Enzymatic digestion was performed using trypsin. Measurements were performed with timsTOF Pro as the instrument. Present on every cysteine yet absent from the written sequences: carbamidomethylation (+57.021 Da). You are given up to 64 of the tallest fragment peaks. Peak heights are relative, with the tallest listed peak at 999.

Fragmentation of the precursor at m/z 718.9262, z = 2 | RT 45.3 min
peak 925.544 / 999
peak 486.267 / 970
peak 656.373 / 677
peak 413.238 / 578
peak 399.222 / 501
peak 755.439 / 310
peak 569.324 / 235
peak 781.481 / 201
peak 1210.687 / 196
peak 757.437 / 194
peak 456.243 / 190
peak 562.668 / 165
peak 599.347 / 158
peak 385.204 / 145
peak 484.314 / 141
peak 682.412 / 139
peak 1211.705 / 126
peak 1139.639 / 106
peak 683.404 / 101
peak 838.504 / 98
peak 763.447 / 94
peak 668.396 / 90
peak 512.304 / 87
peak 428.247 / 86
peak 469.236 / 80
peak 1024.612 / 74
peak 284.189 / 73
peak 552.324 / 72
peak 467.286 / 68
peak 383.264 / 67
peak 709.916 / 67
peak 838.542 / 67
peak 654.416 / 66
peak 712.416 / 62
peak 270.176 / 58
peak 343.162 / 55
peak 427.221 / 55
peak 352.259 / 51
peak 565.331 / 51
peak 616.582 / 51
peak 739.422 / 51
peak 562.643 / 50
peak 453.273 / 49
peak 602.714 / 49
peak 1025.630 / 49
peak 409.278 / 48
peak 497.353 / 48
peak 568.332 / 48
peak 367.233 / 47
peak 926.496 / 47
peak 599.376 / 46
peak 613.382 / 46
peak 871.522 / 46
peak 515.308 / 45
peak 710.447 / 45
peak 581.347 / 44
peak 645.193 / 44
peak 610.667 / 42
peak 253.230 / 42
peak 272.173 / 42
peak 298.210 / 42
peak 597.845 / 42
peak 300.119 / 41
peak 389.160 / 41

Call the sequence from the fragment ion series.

Precursor neutral mass is 1435.838 Da (m/z 718.9262, charge state 2+).

With water plus a proton (19.018) as the starting point, the y ladder from the C-terminus reads:
y ion 486.267: +467.249 = residues left unassigned
y ion 599.347: +113.080 = L/I
y ion 656.373: +57.026 = G
y ion 755.439: +99.066 = V
y ion 925.544: +170.105 = a gap that could be A + V, or G + L/I
y ion 1024.612: +99.068 = V
y ion 1139.639: +115.027 = D
y ion 1210.687: +71.048 = A
From the last y ion to the intact peptide (MH+): 226.16 = perhaps L/I + L/I

The b series goes from the N-terminus, and its starting value is a proton (1.007):
b ion 298.210: +297.203 = residues left unassigned
b ion 413.238: +115.028 = D
b ion 512.304: +99.066 = V
b ion 569.324: +57.020 = G
b ion 682.412: +113.088 = L/I
b ion 781.481: +99.069 = V
b ion 838.504: +57.023 = G

Reading, N- to C-terminus: {226.16}ADVGLVGL{467.249} (unresolved stretches are given as masses). Read L as L or I.

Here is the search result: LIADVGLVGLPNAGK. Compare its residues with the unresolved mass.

LI weighs 226.168, for the gap of 226.16.
PNAGK weighs 467.249, for the gap of 467.249.
Calculated mass 1435.840 Da; observed 1435.838 Da.

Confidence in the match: confident
Annotated peaks: 486.267: y5+; 599.347: y6+; 656.373: y7+; 755.439: y8+; 925.544: y10+; 1024.612: y11+; 1139.639: y12+; 1210.687: y13+; 298.210: b3+; 413.238: b4+; 512.304: b5+; 569.324: b6+; 682.412: b7+; 781.481: b8+; 838.504: b9+; 469.236: y5-NH3+; 484.314: a5+; 654.416: a7+; 709.916: p-H2O++; 343.162: int(ADVG); 367.233: int(VGLP); 383.264: int(LVGL); 399.222: int(IADV)